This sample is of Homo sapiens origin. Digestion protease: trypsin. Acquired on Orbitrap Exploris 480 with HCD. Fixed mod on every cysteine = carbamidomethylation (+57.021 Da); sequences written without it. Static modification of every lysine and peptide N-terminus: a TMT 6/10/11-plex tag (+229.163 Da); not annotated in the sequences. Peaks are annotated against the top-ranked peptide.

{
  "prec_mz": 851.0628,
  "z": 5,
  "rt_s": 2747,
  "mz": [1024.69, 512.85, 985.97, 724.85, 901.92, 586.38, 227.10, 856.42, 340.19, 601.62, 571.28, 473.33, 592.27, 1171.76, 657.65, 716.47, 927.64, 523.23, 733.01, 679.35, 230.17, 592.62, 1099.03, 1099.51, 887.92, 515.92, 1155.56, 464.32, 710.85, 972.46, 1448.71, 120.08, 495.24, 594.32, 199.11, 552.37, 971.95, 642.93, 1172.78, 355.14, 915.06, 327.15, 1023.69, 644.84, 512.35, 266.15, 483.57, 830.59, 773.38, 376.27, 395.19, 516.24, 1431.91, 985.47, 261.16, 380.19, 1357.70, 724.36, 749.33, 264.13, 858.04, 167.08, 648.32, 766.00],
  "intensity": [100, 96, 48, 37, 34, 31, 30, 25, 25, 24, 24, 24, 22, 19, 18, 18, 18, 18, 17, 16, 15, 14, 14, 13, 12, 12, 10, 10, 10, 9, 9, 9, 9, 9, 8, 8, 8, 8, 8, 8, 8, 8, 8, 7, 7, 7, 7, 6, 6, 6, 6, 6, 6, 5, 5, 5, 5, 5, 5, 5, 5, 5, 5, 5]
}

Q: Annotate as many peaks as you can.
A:
y1: 376.27
y2: 473.33
y3: 830.59
y4: 927.64
y4(2+): 464.32
y5: 1024.69
y5(2+): 512.85
y6: 1171.76
y6(2+): 586.38
y7(2+): 642.93
y8: 1431.91
y8(2+): 716.47
y9(2+): 766.00
y11(2+): 858.04
y13(2+): 915.06
b6(2+): 594.32
b7(2+): 644.84
b8: 1448.71
b8(2+): 724.85
b8(3+): 483.57
b9(2+): 773.38
b9(3+): 515.92
b11(2+): 901.92
b11(3+): 601.62
b13(2+): 985.97
b13(3+): 657.65
b15(2+): 1099.03
b15(3+): 733.01
b16(2+): 1155.56
int(PE-CO): 199.11
int(PE): 227.10
int(FL): 261.16
int(PAP): 266.15
int(PEL): 340.19
int(CPP): 355.14
int(PAPE): 395.19
int(PPCPA): 523.23
int(PPK): 552.37
F immonium: 120.08
whole tag: 230.17

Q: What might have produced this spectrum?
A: SCDKTHTCPPCPAPELLGGPSVFLFPPKPK
Chance of being right: 99%